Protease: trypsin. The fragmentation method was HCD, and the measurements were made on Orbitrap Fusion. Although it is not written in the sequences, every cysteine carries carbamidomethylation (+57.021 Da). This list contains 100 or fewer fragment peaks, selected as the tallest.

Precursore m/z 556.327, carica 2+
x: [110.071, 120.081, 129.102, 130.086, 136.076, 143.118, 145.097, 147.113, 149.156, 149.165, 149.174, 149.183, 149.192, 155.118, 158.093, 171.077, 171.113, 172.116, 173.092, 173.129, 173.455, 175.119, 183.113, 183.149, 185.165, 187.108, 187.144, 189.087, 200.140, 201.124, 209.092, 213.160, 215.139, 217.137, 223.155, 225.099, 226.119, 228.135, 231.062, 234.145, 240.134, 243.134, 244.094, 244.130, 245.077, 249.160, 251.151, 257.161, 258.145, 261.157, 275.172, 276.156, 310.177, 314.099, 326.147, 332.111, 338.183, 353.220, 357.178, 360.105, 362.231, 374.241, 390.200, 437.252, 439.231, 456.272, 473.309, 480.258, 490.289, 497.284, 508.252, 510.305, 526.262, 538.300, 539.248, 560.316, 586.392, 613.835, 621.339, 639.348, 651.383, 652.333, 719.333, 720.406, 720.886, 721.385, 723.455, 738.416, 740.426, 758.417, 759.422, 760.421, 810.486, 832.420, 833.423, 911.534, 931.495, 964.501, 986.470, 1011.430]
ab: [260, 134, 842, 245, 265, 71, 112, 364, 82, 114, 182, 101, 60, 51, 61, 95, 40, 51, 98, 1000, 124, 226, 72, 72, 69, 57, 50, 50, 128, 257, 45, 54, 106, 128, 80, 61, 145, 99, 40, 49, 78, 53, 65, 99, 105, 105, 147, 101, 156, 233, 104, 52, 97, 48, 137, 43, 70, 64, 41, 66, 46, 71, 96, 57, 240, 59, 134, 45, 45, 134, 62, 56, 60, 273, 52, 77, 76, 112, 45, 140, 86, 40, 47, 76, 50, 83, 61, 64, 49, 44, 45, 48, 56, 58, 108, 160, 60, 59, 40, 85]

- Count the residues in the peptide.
  Its length is 10 residues.

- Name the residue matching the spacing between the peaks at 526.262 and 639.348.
  Delta = 113.086; match: leucine or isoleucine (L/I) (residue mass 113.084).

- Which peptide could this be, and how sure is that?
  {"TVTSHLVINK": 0.99}

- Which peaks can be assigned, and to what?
  y1 +K at 147.113, y2 +N at 261.157, y3 +I at 374.241, y4 +V at 473.309, y5 +L at 586.392, y6 +H at 723.455, y6++ at 362.231, y7 +S at 810.486, y8 +T at 911.534, y8++ at 456.272, b2 +TV at 201.124, b5 +TSH at 526.262, b6 +L at 639.348, b7 +V at 738.416, y1-H2O at 129.102, y1-NH3 at 130.086, y2-NH3 at 244.130, b2-H2O at 183.113, b5-H2O at 508.252, b6-H2O at 621.339, b7-H2O at 720.406, a2 at 173.129, int(TSH) at 326.147, int(SHL) at 338.183, int(SHLV) at 437.252, int(TSHL) at 439.231, imm H at 110.071

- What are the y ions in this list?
  y1, y2, y3, y4, y5, y6, y7 and y8.